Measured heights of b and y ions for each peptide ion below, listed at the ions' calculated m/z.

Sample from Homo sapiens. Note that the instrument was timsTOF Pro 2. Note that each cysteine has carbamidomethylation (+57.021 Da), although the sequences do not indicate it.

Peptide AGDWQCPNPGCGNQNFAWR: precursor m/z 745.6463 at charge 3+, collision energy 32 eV
[
(411.21, 183) = y6++;
(430.17, 511) = b4+;
(432.24, 633) = y3+;
(468.23, 999) = y7++;
(496.74, 450) = y8++;
(558.23, 677) = b5+;
(579.30, 472) = y4+;
(605.26, 377) = y10++;
(653.79, 727) = y11++;
(693.35, 500) = y5+;
(710.81, 716) = y12++;
(718.26, 450) = b6+;
(759.34, 616) = y13++;
(821.41, 488) = y6+;
(839.35, 466) = y14++;
(929.36, 100) = b8+;
(935.45, 161) = y7+;
(992.47, 766) = y8+;
(1026.41, 416) = b9+;
(1152.50, 422) = y9+
]

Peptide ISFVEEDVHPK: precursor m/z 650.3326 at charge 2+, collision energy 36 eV
[
(348.19, 376) = b3+;
(381.22, 197) = y3+;
(447.26, 380) = b4+;
(480.29, 200) = y4+;
(595.32, 355) = y5+;
(724.36, 292) = y6+;
(820.37, 415) = b7+;
(853.41, 999) = y7+;
(952.47, 746) = y8+;
(1099.54, 394) = y9+;
(1186.57, 211) = y10+
]

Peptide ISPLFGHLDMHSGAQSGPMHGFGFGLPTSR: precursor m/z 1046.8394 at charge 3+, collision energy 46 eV
[
(411.26, 743) = b4+;
(460.25, 973) = y4+;
(558.33, 914) = b5+;
(702.35, 999) = y13++;
(774.37, 239) = y15++;
(981.52, 77) = y9+;
(1038.54, 563) = y10+;
(1080.00, 837) = y21++;
(1291.09, 401) = y25++;
(1463.71, 640) = b14+;
(1547.74, 666) = y15+
]

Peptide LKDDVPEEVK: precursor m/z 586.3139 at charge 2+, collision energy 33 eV
[
(472.24, 302) = b4+;
(504.27, 409) = y4+;
(571.31, 111) = b5+;
(601.32, 999) = y5+;
(700.39, 551) = y6+;
(815.41, 453) = y7+;
(926.45, 129) = b8+;
(930.44, 346) = y8+
]

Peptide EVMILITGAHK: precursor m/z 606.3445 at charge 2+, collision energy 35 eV
[
(284.17, 215) = y2+;
(355.21, 436) = y3+;
(360.16, 252) = b3+;
(412.23, 363) = y4+;
(473.24, 176) = b4+;
(513.28, 464) = y5+;
(586.33, 275) = b5+;
(626.36, 511) = y6+;
(739.45, 999) = y7+;
(852.53, 356) = y8+;
(928.52, 153) = b9+;
(983.57, 405) = y9+;
(1082.64, 130) = y10+
]

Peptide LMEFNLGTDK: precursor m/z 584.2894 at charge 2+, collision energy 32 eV
[
(363.19, 743) = y3+;
(420.21, 597) = y4+;
(533.29, 877) = y5+;
(647.34, 652) = y6+;
(794.40, 536) = y7+;
(923.45, 999) = y8+;
(1054.49, 493) = y9+
]

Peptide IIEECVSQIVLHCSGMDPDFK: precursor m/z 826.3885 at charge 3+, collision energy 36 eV
[
(356.22, 256) = b3+;
(506.26, 242) = y4+;
(597.24, 308) = y10++;
(703.32, 999) = y12++;
(759.86, 325) = y13++;
(809.35, 325) = y7+;
(823.89, 328) = y14++;
(916.94, 277) = y16++;
(959.45, 519) = b8+;
(996.95, 560) = y17++;
(1056.41, 211) = y9+;
(1125.99, 432) = y19++;
(1193.47, 197) = y10+
]

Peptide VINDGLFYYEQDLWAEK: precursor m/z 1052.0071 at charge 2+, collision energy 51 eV
[
(347.19, 585) = y3+;
(533.27, 578) = y4+;
(612.34, 429) = b6+;
(646.36, 999) = y5+;
(759.40, 570) = b7+;
(761.38, 812) = y6+;
(922.47, 421) = b8+;
(1491.68, 390) = y11+
]

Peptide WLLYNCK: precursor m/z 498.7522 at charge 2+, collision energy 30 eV
[
(300.17, 635) = b2+;
(307.14, 999) = y2+;
(421.19, 710) = y3+;
(584.25, 521) = y4+;
(690.36, 57) = b5+;
(697.33, 986) = y5+;
(810.42, 923) = y6+
]

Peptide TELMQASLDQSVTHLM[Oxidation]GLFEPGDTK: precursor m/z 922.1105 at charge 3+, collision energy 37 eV
[
(344.18, 870) = b3+;
(475.22, 999) = b4+;
(603.28, 704) = b5+;
(674.32, 726) = b6+;
(771.37, 633) = b14++;
(793.37, 855) = y7+;
(874.43, 762) = b8+;
(888.44, 597) = y16++;
(901.43, 747) = b16++;
(945.95, 633) = y17++;
(963.48, 798) = y9+;
(989.46, 697) = b9+;
(1002.49, 446) = y18++;
(1046.01, 604) = y19++;
(1081.53, 769) = y20++;
(1124.53, 647) = b20++;
(1145.55, 589) = y21++;
(1173.06, 474) = b21++;
(1211.07, 647) = y22++;
(1267.62, 180) = y23++
]

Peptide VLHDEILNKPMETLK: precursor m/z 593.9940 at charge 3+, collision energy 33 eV
[
(350.22, 166) = b3+;
(359.69, 580) = y6++;
(361.24, 583) = y3+;
(423.74, 404) = y7++;
(465.25, 256) = b4+;
(490.29, 158) = y4+;
(537.30, 404) = y9++;
(580.33, 54) = b10++;
(594.29, 476) = b5+;
(621.33, 419) = y5+;
(658.37, 77) = y11++;
(707.37, 999) = b6+;
(715.88, 205) = y12++;
(718.38, 925) = y6+;
(760.89, 380) = b13++;
(784.41, 291) = y13++;
(820.46, 172) = b7+;
(840.95, 482) = y14++;
(846.48, 110) = y7+;
(934.50, 413) = b8+;
(960.52, 125) = y8+;
(1062.59, 172) = b9+;
(1073.60, 184) = y9+
]

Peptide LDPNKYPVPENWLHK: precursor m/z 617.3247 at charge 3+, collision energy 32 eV
[
(229.12, 82) = b2+;
(284.17, 165) = y2+;
(366.19, 192) = b6++;
(397.26, 165) = y3+;
(413.71, 262) = y6++;
(414.72, 200) = b7++;
(440.21, 172) = b4+;
(462.24, 701) = y7++;
(464.25, 226) = b8++;
(511.77, 221) = y8++;
(512.78, 163) = b9++;
(560.30, 226) = y9++;
(568.31, 284) = b5+;
(583.34, 180) = y4+;
(634.32, 97) = b11++;
(641.83, 277) = y10++;
(697.38, 341) = y5+;
(705.88, 48) = y11++;
(727.36, 296) = b12++;
(731.37, 736) = b6+;
(811.43, 168) = y13++;
(826.42, 296) = y6+;
(828.43, 121) = b7+;
(868.94, 269) = y14++;
(923.47, 999) = y7+;
(927.49, 464) = b8+;
(1022.54, 168) = y8+;
(1119.59, 177) = y9+;
(1282.66, 73) = y10+;
(1524.80, 65) = y12+
]